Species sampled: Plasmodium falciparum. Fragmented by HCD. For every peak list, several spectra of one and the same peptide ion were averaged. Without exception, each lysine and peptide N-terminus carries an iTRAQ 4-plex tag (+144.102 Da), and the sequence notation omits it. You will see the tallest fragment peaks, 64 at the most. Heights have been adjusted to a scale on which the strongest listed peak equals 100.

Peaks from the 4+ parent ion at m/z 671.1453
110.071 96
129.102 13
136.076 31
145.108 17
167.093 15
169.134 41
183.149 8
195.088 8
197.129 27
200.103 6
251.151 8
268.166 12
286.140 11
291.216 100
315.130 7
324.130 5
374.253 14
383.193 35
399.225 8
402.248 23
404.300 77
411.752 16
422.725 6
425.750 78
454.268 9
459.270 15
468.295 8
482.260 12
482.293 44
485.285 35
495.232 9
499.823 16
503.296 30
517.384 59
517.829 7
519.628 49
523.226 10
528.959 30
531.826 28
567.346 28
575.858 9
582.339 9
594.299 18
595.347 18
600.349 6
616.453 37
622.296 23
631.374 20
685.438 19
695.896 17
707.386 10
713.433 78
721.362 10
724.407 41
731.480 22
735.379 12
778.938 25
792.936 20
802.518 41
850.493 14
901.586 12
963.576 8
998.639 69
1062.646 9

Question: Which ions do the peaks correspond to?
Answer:
| m/z | ion |
|---|---|
| 291.216 | y1 +K |
| 404.300 | y2 +I |
| 517.384 | y3 +L |
| 616.453 | y4 +V |
| 731.480 | y5 +D |
| 802.518 | y6 +A |
| 901.586 | y7 +V |
| 998.639 | y8 +P |
| 499.823 | y8^2+ |
| 402.248 | b3 +SGL |
| 503.296 | b4 +T |
| 600.349 | b5 +P |
| 713.433 | b6 +L |
| 850.493 | b7 +H |
| 425.750 | b7^2+ |
| 963.576 | b8 +L |
| 482.293 | b8^2+ |
| 1062.646 | b9 +V |
| 531.826 | b9^2+ |
| 567.346 | b10^2+ +A |
| 631.374 | b11^2+ +Q |
| 695.896 | b12^2+ +E |
| 724.407 | b13^2+ +G |
| 792.936 | b14^2+ +H |
| 528.959 | b14^3+ |
| 485.285 | b4-H2O |
| 582.339 | b5-H2O |
| 374.253 | a3 |
| 685.438 | a6 |
| 167.093 | int. GH-CO |
| 169.134 | int. VP-CO |
| 195.088 | int. GH |
| 197.129 | int. VP |
| 200.103 | int. AQ |
| 251.151 | int. LH |
| 268.166 | int. PVA |
| 286.140 | int. VAD |
| 315.130 | int. QEG |
| 324.130 | int. EGH |
| 383.193 | int. PVAD |
| 399.225 | int. ADVL |
| 482.260 | int. PVADV |
| 595.347 | int. PVADVL |
| 110.071 | immonium H |
| 145.108 | intact tag |

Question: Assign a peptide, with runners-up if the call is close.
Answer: SGLTPLHLVAQEGHVPVADVLIK
Assignment confidence: high

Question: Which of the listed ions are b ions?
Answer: b3, b4, b5, b6, b7, b8, b9, b10, b11, b12, b13 and b14.

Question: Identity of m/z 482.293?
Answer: m/z 482.293 = b8^2+; the first 8 residues (SGLTPLHL), charge 2+.